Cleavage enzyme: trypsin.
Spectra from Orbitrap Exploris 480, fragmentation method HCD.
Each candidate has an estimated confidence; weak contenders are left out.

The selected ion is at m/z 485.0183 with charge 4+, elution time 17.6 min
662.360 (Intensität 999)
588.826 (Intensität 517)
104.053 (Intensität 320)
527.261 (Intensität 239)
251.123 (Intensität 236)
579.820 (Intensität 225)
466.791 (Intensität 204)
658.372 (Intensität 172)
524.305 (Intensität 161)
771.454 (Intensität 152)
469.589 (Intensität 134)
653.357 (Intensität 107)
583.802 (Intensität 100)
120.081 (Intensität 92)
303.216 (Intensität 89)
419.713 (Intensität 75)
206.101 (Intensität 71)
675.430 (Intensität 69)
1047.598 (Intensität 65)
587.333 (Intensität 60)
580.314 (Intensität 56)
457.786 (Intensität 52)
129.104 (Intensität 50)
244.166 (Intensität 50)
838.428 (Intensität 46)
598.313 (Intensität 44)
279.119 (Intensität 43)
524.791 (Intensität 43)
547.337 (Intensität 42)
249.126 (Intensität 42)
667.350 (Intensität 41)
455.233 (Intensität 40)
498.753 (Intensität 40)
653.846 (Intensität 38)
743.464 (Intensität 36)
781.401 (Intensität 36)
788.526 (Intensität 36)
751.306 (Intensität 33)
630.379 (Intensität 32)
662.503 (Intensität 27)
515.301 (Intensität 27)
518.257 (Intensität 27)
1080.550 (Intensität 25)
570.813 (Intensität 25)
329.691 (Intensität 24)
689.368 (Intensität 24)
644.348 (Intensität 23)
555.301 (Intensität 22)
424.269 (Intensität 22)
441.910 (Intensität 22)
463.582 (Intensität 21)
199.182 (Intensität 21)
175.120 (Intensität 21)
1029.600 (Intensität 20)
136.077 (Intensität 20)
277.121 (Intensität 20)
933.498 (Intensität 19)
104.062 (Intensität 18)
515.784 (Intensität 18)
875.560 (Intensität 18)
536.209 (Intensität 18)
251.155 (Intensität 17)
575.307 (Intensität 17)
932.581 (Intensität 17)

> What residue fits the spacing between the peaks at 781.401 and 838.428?
The interval measures 57.027 and matches glycine (G), residue mass 57.021.

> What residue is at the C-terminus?
R, arginine.

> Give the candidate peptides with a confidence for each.
ARPVYALLGSAGPEHDKR
Probability correct: 99%
Lower-ranked matches: none in contention

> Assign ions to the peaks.
y1 at 175.12; y2 at 303.22; y4 at 555.30; y6 at 781.40; y7 at 838.43; y7^2+ at 419.71; y8^2+ at 455.23; y9^2+ at 498.75; y10^2+ at 527.26; y11^2+ at 583.80; y17^2+ at 933.50; b4 at 424.27; b5 at 587.33; b6 at 658.37; b6^2+ at 329.69; b7 at 771.45; y10-H2O^2+ at 518.26; y13-NH3^2+ at 667.35; a6 at 630.38; a7 at 743.46; immonium Y at 136.08

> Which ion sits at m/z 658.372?
The identity of the m/z 658.372 peak is b6: the first 6 residues (ARPVYA), charge 1+.

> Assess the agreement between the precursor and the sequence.
Calc. m/z 485.0142, error +8.4 ppm.